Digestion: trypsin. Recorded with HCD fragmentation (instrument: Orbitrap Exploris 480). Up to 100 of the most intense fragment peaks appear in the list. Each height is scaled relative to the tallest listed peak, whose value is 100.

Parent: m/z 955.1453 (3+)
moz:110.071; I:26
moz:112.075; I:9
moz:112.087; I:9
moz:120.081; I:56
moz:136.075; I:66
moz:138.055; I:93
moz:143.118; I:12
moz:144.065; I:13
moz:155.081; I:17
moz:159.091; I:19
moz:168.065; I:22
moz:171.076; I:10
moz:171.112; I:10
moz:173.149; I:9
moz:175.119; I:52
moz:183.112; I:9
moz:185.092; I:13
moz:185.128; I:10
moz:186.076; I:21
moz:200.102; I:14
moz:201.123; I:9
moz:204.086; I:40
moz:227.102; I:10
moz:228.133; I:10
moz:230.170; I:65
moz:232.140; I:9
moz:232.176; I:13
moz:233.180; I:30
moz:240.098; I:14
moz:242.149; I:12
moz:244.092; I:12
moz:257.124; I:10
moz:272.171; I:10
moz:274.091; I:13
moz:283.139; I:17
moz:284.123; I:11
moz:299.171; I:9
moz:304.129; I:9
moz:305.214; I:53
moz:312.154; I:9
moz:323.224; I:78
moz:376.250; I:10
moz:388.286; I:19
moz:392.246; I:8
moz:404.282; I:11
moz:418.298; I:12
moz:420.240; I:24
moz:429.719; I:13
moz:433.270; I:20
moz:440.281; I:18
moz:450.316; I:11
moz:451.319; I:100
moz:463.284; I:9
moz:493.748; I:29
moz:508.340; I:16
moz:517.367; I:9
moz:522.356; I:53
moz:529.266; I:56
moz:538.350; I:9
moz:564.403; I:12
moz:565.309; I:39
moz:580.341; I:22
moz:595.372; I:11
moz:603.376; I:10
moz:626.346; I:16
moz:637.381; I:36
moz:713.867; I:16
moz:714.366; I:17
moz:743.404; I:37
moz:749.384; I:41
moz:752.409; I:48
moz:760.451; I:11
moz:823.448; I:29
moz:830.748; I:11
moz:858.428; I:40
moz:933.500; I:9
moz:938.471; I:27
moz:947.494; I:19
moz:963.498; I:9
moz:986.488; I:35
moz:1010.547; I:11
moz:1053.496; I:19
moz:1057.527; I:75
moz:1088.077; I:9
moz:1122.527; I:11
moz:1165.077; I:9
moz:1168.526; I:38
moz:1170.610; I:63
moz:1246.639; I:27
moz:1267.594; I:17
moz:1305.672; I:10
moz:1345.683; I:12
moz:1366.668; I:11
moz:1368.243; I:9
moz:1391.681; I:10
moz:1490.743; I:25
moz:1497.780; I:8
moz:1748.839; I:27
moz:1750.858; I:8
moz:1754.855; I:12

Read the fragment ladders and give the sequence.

Precursor neutral mass is 2862.414 Da (m/z 955.1453, charge state 3+).

Series: y; read from: C-terminus; start: water plus a proton (19.018):
y1 451.319: +432.301 = K(+304.21)
y2 522.356: +71.037 = A
y3 637.381: +115.025 = a mass that would fit D
y4 752.409: +115.028 = a mass that would fit D
y5 823.448: +71.039 = A
y6 938.471: +115.023 = D
y7 1053.496: +115.025 = D
y8 1168.526: +115.030 = D
y9 1267.594: +99.068 = V
y10 1366.668: +99.074 = V
Last y -> MH+ (whole peptide): 1496.75 = unidentified residues

Take a proton (1.007) as the start and read the b series from the N-terminus:
b1 433.270: +432.263 = Q with the terminal +304.21
b2 580.341: +147.071 = F
b3 743.404: +163.063 = Y
b4 858.428: +115.024 = D
b5 986.488: +128.060 = Q
b6 1057.527: +71.039 = A
b7 1170.610: +113.083 = L/I

The complement of y 1366.668 lies 327.15 from b 1170.610: unidentified residues

So far the sequence reads [+304.2071]-QFYDQAL(327.15 Da)VVDDDA(115.028 Da)(115.025 Da)AK[+304.2071], with masses in place of the unread parts. Each L may be isoleucine.

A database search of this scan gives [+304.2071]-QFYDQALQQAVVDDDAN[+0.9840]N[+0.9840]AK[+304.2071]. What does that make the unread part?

QQA accounts for the 327.15 gap (calc. 327.154).
N[+0.9840] accounts for the 115.028 gap (calc. 115.027).
N[+0.9840] accounts for the 115.025 gap (calc. 115.027).
The peptide's calculated mass is 2862.417 Da.

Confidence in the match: 99%
Peak assignments: [(120.081, "immonium F"), (136.075, "immonium Y"), (299.171, "internal QAV"), (305.214, "cleaved tag"), (433.270, "b1"), (451.319, "y1"), (522.356, "y2"), (580.341, "b2"), (637.381, "y3"), (743.404, "b3"), (752.409, "y4"), (823.448, "y5"), (858.428, "b4"), (938.471, "y6"), (986.488, "b5"), (1053.496, "y7"), (1057.527, "b6"), (1168.526, "y8"), (1170.610, "b7"), (1267.594, "y9"), (1366.668, "y10")]